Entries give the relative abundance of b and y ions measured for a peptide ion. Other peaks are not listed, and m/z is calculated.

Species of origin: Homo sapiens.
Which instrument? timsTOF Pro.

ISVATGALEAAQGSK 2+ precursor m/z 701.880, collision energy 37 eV
mz = 300.192; ab = 0.48; label = b3
mz = 371.229; ab = 0.45; label = b4
mz = 419.225; ab = 0.38; label = y4
mz = 490.262; ab = 1.00; label = y5
mz = 561.299; ab = 0.26; label = y6
mz = 690.342; ab = 0.49; label = y7
mz = 803.426; ab = 0.19; label = y8
mz = 874.463; ab = 0.31; label = y9
mz = 931.484; ab = 0.21; label = y10
mz = 1032.532; ab = 0.65; label = y11
mz = 1103.569; ab = 0.23; label = y12
mz = 1202.638; ab = 0.23; label = y13

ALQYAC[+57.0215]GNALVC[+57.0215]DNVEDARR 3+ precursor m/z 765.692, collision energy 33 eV
mz = 313.187; ab = 0.32; label = b3
mz = 402.257; ab = 0.53; label = y3
mz = 430.223; ab = 0.53; label = y7(2+)
mz = 476.250; ab = 0.49; label = b4
mz = 547.287; ab = 0.46; label = b5
mz = 567.751; ab = 0.50; label = y9(2+)
mz = 673.828; ab = 0.78; label = y11(2+)
mz = 707.318; ab = 0.07; label = b6
mz = 709.346; ab = 0.63; label = y12(2+)
mz = 745.395; ab = 0.09; label = y6
mz = 766.368; ab = 0.75; label = y13(2+)
mz = 794.878; ab = 0.70; label = y14(2+)
mz = 874.894; ab = 1.00; label = y15(2+)
mz = 910.412; ab = 0.75; label = y16(2+)
mz = 991.944; ab = 0.73; label = y17(2+)
mz = 1055.973; ab = 0.42; label = y18(2+)

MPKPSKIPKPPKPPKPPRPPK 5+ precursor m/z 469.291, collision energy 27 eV
mz = 346.216; ab = 0.35; label = y6(2+)
mz = 507.316; ab = 0.21; label = y9(2+)
mz = 541.280; ab = 0.28; label = b5
mz = 594.372; ab = 0.34; label = y5
mz = 665.407; ab = 0.32; label = b12(2+)
mz = 668.417; ab = 1.00; label = y12(2+)
mz = 669.375; ab = 0.21; label = b6
mz = 691.425; ab = 0.39; label = y6
mz = 732.464; ab = 0.26; label = y13(2+)
mz = 916.573; ab = 0.27; label = y8
mz = 1013.625; ab = 0.04; label = y9

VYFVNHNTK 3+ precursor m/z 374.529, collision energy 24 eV
mz = 362.203; ab = 0.60; label = y3
mz = 410.207; ab = 0.32; label = b3
mz = 430.225; ab = 1.00; label = y7(2+)
mz = 437.714; ab = 0.90; label = b7(2+)
mz = 499.262; ab = 0.60; label = y4
mz = 613.305; ab = 0.70; label = y5
mz = 712.374; ab = 0.41; label = y6
mz = 859.442; ab = 0.91; label = y7

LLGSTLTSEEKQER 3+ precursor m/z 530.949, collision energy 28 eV
mz = 371.229; ab = 0.35; label = b4
mz = 432.220; ab = 0.85; label = y3
mz = 503.744; ab = 0.89; label = y8(2+)
mz = 560.286; ab = 1.00; label = y9(2+)
mz = 560.315; ab = 0.43; label = y4
mz = 610.810; ab = 0.59; label = y10(2+)
mz = 654.326; ab = 0.81; label = y11(2+)
mz = 682.836; ab = 0.87; label = y12(2+)
mz = 689.358; ab = 0.59; label = y5
mz = 739.378; ab = 0.75; label = y13(2+)
mz = 818.400; ab = 0.94; label = y6
mz = 905.432; ab = 0.90; label = y7
mz = 1006.480; ab = 0.31; label = y8
mz = 1119.564; ab = 0.16; label = y9